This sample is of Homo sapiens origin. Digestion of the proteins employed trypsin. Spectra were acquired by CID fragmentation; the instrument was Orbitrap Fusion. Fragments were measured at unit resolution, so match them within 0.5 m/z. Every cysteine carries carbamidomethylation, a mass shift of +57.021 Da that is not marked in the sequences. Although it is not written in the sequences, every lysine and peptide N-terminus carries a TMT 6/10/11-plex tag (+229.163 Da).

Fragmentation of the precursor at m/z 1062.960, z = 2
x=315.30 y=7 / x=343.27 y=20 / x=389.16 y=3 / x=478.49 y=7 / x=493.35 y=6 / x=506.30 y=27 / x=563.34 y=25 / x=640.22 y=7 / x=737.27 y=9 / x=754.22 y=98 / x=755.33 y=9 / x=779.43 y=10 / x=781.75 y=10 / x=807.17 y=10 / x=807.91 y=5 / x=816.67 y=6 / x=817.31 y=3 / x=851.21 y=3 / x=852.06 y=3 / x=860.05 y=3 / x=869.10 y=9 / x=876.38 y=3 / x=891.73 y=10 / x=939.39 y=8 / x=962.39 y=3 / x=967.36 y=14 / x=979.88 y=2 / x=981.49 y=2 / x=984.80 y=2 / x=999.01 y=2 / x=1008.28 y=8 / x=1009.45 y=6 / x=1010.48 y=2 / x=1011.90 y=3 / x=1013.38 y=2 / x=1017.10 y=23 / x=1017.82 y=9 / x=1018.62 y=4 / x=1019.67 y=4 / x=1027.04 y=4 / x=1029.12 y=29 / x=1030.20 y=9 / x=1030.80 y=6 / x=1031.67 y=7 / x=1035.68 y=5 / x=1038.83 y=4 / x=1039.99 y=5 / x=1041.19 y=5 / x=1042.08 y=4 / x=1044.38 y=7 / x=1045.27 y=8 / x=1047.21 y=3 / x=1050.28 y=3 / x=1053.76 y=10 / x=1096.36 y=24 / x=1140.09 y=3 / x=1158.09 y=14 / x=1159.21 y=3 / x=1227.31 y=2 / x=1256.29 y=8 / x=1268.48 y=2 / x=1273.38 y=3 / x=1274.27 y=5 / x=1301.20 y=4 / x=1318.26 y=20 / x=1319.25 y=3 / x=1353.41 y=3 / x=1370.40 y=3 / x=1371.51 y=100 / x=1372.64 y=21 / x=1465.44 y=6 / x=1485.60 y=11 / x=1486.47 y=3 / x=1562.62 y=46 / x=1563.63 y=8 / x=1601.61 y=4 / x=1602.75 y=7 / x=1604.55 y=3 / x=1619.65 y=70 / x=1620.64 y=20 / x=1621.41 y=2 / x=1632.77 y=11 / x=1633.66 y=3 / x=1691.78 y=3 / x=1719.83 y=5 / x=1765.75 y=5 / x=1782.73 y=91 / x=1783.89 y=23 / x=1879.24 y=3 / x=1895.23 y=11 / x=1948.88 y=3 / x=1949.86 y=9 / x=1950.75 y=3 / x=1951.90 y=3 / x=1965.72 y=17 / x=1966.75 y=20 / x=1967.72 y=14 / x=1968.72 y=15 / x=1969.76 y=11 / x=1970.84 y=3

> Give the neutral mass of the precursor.
First m/z − 1.00728, then × 2: 2123.905 Da.

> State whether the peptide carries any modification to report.
No.

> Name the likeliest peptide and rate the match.
IYGPFCECDNFSCAR - confident, 99%

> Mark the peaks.
315.30 (a1); 343.27 (b1); 389.16 (y3-NH3); 493.35 (y4); 506.30 (b2); 563.34 (b3); 640.22 (y5); 737.27 (y6-NH3); 754.22 (y6); 755.33 (y6 isotope); 779.43 (a5); 781.75 (y12^2); 807.17 (b5); 851.21 (y7-H2O); 869.10 (y7); 891.73 (y14^2); 939.39 (a6); 967.36 (b6); 1029.12 (y8); 1030.20 (y8 isotope); 1053.76 (precursor-H2O^2); 1096.36 (b7); 1256.29 (b8); 1318.26 (y10); 1319.25 (y10 isotope); 1353.41 (b9-H2O); 1371.51 (b9); 1372.64 (b9 isotope); 1465.44 (y11); 1485.60 (b10); 1486.47 (b10 isotope); 1562.62 (y12); 1563.63 (y12 isotope); 1601.61 (y13-H2O); 1619.65 (y13); 1620.64 (y13 isotope); 1632.77 (b11); 1633.66 (b11 isotope); 1691.78 (a12); 1719.83 (b12); 1765.75 (y14-NH3); 1782.73 (y14); 1783.89 (y14 isotope)

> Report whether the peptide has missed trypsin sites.
No missed sites.

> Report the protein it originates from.
Integrin beta-5 (ITGB5, P18084), residues 543 to 557.

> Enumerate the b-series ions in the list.
b1, b2, b3, b5, b6, b7, b8, b9, b10, b11 and b12.

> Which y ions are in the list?
y4, y5, y6, y7, y8, y10, y11, y12, y13 and y14.